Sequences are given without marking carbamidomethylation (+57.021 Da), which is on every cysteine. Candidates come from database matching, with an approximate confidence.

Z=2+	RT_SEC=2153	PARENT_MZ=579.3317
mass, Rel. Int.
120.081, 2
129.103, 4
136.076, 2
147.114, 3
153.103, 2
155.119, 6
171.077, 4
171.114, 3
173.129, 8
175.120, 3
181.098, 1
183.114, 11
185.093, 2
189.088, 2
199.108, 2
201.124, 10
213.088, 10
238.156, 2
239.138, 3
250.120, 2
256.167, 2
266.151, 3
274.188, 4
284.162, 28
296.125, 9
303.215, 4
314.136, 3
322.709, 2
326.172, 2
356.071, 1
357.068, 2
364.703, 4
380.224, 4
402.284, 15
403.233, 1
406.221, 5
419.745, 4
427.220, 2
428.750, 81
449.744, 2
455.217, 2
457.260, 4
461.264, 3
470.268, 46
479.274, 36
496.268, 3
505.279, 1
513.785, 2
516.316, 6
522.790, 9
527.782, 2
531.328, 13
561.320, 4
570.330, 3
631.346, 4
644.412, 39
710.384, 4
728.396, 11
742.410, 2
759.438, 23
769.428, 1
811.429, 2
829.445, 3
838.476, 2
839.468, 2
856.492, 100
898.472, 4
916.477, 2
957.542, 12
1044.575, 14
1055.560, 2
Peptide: LSTPDLEVRK
Reliability: confident
Modified residues: none
Intensity explained: 85%
Backbone bonds with an ion: 9 of 9
Taxon: Homo sapiens
Measured neutral mass: 1156.649 Da
Assigned peaks:
| m/z | ion |
|---|---|
| 147.114 | y1+ |
| 303.215 | y2+ |
| 402.284 | y3+ |
| 531.328 | y4+ |
| 644.412 | y5+ |
| 322.709 | y5++ |
| 759.438 | y6+ |
| 380.224 | y6++ |
| 856.492 | y7+ |
| 428.750 | y7++ |
| 957.542 | y8+ |
| 479.274 | y8++ |
| 1044.575 | y9+ |
| 522.790 | y9++ |
| 201.124 | b2+ |
| 129.103 | y1-H2O+ |
| 742.410 | y6-NH3+ |
| 838.476 | y7-H2O+ |
| 839.468 | y7-NH3+ |
| 419.745 | y7-H2O++ |
| 470.268 | y8-H2O++ |
| 513.785 | y9-H2O++ |
| 183.114 | b2-H2O+ |
| 284.162 | b3-H2O+ |
| 173.129 | a2+ |
| 570.330 | precursor-H2O++ |
| 171.077 | ST-H2O internal |
| 171.114 | TP-CO internal |
| 181.098 | TP-H2O internal |
| 185.093 | PD-CO internal |
| 189.088 | ST internal |
| 199.108 | TP internal |
| 213.088 | PD internal |
| 296.125 | TPD-H2O internal |
| 314.136 | TPD internal |
| 326.172 | PDL internal |
| 427.220 | TPDL internal |
| 455.217 | PDLE internal |
| 710.384 | PDLEVR internal |

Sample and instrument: Species: Homo sapiens. For these spectra the fragmentation method was HCD.